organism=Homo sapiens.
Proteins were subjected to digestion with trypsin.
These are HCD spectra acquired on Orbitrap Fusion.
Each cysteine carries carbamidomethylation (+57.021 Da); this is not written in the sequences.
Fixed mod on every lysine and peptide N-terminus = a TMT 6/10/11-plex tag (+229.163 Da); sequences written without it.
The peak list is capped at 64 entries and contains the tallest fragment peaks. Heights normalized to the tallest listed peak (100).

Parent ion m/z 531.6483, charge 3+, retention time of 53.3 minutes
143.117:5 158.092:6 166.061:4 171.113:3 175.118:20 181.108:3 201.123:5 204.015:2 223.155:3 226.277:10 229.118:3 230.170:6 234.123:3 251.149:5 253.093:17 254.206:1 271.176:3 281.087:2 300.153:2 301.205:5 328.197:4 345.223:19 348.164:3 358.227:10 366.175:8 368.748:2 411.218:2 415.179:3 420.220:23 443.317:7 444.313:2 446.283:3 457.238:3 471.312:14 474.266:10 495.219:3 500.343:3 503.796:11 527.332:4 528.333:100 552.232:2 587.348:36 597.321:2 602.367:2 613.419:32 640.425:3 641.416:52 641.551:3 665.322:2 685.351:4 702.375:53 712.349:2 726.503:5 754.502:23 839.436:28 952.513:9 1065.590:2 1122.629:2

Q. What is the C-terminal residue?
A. The residue is arginine (R).

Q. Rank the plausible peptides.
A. AGLGILHDIEGIR
Assignment confidence: 99%

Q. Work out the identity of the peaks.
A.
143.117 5 internal GL-CO
158.092 6 y1-NH3
166.061 4 ?
171.113 3 internal GL
175.118 20 y1
181.108 3 ?
201.123 5 internal DI-CO
204.015 2 ?
223.155 3 internal LH-CO
226.277 10 ?
229.118 3 internal DI
230.170 6 intact tag
234.123 3 ?
251.149 5 internal LH
253.093 17 internal HD
254.206 1 ?
271.176 3 y2-NH3
281.087 2 ?
300.153 2 internal IEG
301.205 5 b1
328.197 4 y3-NH3
345.223 19 y3
348.164 3 ?
358.227 10 b2
366.175 8 internal LHD
368.748 2 ?
411.218 2 y7-H2O^2
415.179 3 internal DIEG
420.220 23 y7^2
443.317 7 a3
444.313 2 ?
446.283 3 b7^2
457.238 3 y4-NH3
471.312 14 b3
474.266 10 y4
495.219 3 internal HDIE
500.343 3 ?
503.796 11 b8^2
527.332 4 ?
528.333 100 b4
552.232 2 ?
587.348 36 y5
597.321 2 ?
602.367 2 ?
613.419 32 a5
640.425 3 ?
641.416 52 b5
641.551 3 ?
665.322 2 ?
685.351 4 y6-NH3
702.375 53 y6
712.349 2 ?
726.503 5 a6
754.502 23 b6
839.436 28 y7
952.513 9 y8
1065.590 2 ?
1122.629 2 y10